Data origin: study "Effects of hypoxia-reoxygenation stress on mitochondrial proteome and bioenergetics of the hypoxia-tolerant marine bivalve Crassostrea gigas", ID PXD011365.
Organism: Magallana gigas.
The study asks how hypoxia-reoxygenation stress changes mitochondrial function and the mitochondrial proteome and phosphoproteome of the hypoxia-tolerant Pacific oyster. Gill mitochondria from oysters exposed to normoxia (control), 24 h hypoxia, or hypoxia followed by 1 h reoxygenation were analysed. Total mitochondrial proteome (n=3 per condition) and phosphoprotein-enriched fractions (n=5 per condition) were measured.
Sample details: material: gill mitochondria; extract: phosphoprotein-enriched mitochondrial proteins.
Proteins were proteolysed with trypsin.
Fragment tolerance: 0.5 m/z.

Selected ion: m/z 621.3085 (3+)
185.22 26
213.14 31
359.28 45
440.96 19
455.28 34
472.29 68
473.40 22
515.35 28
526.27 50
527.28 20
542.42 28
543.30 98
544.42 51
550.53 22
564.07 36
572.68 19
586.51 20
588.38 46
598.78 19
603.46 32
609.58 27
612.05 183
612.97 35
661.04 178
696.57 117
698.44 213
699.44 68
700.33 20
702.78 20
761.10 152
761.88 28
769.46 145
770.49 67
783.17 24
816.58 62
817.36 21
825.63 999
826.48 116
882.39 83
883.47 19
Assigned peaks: 185.22 (a2), 213.14 (b2), 542.42 (b5), 612.05 (y10^2), 661.04 (y11^2), 696.57 (y12^2), 698.44 (a7), 761.10 (y13^2), 825.63 (y14^2), 882.39 (y15^2)
Best hit: VIEEAPSTFVDPDMRR [90%]
Theoretical neutral mass: 1860.9040 Da | Error: -0.2 ppm | Share of listed intensity explained: 61% | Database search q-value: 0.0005 | Neutral mass: 1860.904 Da